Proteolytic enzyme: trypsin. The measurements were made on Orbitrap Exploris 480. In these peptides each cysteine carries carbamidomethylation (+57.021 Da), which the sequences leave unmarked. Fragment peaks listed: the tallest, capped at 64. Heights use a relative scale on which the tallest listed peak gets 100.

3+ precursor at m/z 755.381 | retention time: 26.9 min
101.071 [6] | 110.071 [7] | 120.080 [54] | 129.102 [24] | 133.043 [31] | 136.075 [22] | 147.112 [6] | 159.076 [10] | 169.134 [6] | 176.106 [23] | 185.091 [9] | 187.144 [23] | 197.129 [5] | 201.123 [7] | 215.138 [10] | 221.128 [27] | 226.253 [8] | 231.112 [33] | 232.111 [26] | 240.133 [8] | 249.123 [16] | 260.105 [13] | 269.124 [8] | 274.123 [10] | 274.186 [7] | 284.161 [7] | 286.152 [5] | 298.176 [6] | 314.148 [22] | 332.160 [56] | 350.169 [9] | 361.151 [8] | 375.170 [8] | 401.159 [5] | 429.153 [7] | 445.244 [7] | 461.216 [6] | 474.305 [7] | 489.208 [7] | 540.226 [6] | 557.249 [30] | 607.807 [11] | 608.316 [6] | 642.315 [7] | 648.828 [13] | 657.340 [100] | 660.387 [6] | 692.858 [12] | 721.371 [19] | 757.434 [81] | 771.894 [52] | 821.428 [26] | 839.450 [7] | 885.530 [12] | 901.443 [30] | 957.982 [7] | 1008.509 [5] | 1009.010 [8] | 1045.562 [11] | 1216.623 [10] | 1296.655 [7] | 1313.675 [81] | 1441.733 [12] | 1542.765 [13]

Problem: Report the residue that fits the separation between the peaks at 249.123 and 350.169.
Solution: Measured gap 101.046 versus residue mass 101.048: a match to threonine (T).

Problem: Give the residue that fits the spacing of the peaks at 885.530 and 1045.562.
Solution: The gap comes to 160.032. The residue that fits is cysteine (C) with carbamidomethylation, residue mass 160.031.

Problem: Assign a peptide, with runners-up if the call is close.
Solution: FTTLCVTGAPGNCKPWSLRV
Match probability: 99%

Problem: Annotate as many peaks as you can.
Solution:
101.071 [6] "?" | 110.071 [7] "?" | 120.080 [54] "imm(F)" | 129.102 [24] "?" | 133.043 [31] "imm(C(cam))" | 136.075 [22] "?" | 147.112 [6] "?" | 159.076 [10] "internal-TG" | 169.134 [6] "?" | 176.106 [23] "?" | 185.091 [9] "?" | 187.144 [23] "internal-TL-CO" | 197.129 [5] "internal-TL-H2O" | 201.123 [7] "internal-VT" | 215.138 [10] "internal-TL" | 221.128 [27] "a2" | 226.253 [8] "?" | 231.112 [33] "b2-H2O" | 232.111 [26] "internal-CV-CO" | 240.133 [8] "?" | 249.123 [16] "b2" | 260.105 [13] "internal-CV" | 269.124 [8] "internal-PGN" | 274.123 [10] "internal-LC" | 274.186 [7] "y2" | 284.161 [7] "?" | 286.152 [5] "?" | 298.176 [6] "?" | 314.148 [22] "?" | 332.160 [56] "b3-H2O" | 350.169 [9] "b3" | 361.151 [8] "internal-CVT" | 375.170 [8] "internal-TLC" | 401.159 [5] "?" | 429.153 [7] "internal-PGNC" | 445.244 [7] "b4-H2O" | 461.216 [6] "?" | 474.305 [7] "y4" | 489.208 [7] "?" | 540.226 [6] "?" | 557.249 [30] "internal-PGNCK" | 607.807 [11] "?" | 608.316 [6] "?" | 642.315 [7] "?" | 648.828 [13] "y11-NH3²⁺" | 657.340 [100] "y11²⁺" | 660.387 [6] "y5" | 692.858 [12] "y12²⁺" | 721.371 [19] "y13²⁺" | 757.434 [81] "y6" | 771.894 [52] "y14²⁺" | 821.428 [26] "y15²⁺" | 839.450 [7] "?" | 885.530 [12] "y7" | 901.443 [30] "y16²⁺" | 957.982 [7] "y17²⁺" | 1008.509 [5] "y18²⁺" | 1009.010 [8] "y18²⁺ iso1" | 1045.562 [11] "y8" | 1216.623 [10] "y10" | 1296.655 [7] "y11-NH3" | 1313.675 [81] "y11" | 1441.733 [12] "y13" | 1542.765 [13] "y14"